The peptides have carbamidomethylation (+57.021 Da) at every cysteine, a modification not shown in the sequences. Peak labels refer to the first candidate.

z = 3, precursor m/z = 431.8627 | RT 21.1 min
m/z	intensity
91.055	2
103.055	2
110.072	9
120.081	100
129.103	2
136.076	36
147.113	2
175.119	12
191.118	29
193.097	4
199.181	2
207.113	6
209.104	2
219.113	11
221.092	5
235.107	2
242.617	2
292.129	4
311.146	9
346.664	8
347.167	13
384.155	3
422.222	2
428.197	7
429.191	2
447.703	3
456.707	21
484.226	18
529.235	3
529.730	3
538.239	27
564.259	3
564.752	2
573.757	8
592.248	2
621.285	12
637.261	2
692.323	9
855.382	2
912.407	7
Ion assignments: 175.119 (y1); 347.167 (y3); 484.226 (y4); 242.617 (y4²⁺); 621.285 (y5); 311.146 (y5²⁺); 692.323 (y6); 346.664 (y6²⁺); 855.382 (y7); 428.197 (y7²⁺); 912.407 (y8); 456.707 (y8²⁺); 538.239 (y9²⁺); 573.757 (y10²⁺); 219.113 (b2); 447.703 (y8-H2O²⁺); 529.235 (y9-H2O²⁺); 529.730 (y9-NH3²⁺); 564.752 (y10-H2O²⁺); 191.118 (a2); 193.097 (internal YG-CO); 207.113 (internal AY-CO); 209.104 (internal AH); 221.092 (internal YG); 235.107 (internal AY); 292.129 (internal AYG); 384.155 (internal YGY); 429.191 (internal GYAH); 110.072 (immonium H); 120.081 (immonium F); 136.076 (immonium Y)
Peptide: FAYGYAHHGDR
Reliability: 99%
Mods: none | Molecular formula: C59H76N18O16 | Error: -1.9 ppm | Explained intensity: 95% | Cleavages seen: 9 of 10 | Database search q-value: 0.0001

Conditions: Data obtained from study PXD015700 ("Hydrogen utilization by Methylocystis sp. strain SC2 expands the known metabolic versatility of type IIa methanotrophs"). Taxon: Methylocystis hydrogenophila. Conditions of this sample: strain: SC2; material: cells. The proteins underwent trypsin digestion. Instrument = Q Exactive.